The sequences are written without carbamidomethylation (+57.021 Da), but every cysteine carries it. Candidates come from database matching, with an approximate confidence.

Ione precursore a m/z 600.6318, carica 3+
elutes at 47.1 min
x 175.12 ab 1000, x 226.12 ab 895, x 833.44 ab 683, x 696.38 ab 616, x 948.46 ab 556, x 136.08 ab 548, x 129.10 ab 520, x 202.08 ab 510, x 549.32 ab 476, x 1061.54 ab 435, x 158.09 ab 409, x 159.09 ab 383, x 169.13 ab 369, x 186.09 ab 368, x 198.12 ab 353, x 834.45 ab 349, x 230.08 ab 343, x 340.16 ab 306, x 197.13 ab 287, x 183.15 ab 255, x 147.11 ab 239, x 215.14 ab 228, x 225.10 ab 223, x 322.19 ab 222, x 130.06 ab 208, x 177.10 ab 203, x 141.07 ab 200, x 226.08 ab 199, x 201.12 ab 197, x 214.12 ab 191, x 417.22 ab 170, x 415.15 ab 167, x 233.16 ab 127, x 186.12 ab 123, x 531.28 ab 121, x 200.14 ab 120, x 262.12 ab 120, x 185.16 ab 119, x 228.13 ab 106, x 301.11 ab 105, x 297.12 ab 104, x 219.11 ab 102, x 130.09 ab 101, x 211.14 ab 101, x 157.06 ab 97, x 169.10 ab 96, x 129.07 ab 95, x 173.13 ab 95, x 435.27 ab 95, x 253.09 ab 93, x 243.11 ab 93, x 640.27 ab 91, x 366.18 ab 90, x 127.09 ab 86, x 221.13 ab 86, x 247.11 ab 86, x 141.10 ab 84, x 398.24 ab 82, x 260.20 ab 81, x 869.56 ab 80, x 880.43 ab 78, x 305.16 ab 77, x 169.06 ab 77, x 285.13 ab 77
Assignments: 175.12 y1+ +R; 322.19 y2+ +F; 435.27 y3+ +L; 549.32 y4+ +N; 696.38 y5+ +F; 833.44 y6+ +H; 417.22 y6++; 948.46 y7+ +D; 1061.54 y8+ +L; 531.28 y8++; 226.12 b2+ +PQ; 340.16 b3+ +N; 640.27 b6+ +ADN; 158.09 y1-NH3+; 305.16 y2-NH3+; 198.12 a2+; 186.09 int(NA); 186.12 int(NV-CO); 200.14 int(NL-CO); 202.08 int(DN-CO); 214.12 int(NV); 225.10 int(DH-CO); 228.13 int(NL); 230.08 int(DN); 243.11 int(QN); 253.09 int(DH); 262.12 int(FN); 285.13 int(HF); 301.11 int(NAD); 366.18 int(LDH); 415.15 int(NADN)
Potential peptides:
1. PQNADNVLDHFNLFR | 0.99
Modified residues: none
Chemical formula: C80H118N24O24
Bonds covered: 11 of 14
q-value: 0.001
Neutral mass: 1798.874 Da
Order not shown by the fragments: P1-Q2, A4-N6

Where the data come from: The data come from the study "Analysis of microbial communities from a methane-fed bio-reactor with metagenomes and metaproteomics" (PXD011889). Microbial communities from a methane-fed bioreactor using selenate as the electron acceptor were studied to link community members to methane oxidation and selenate reduction. Metagenomes from biological replicates served as the protein database for metaproteomic detection of expressed proteins. Recorded for this sample: organism: bioreactor microbial community (Methylocystis, Pseudoxanthomonas, Meiothermus); treatment: methane with selenate as electron acceptor. Peptides were produced with trypsin as the protease. Measured on Q Exactive Plus (HCD).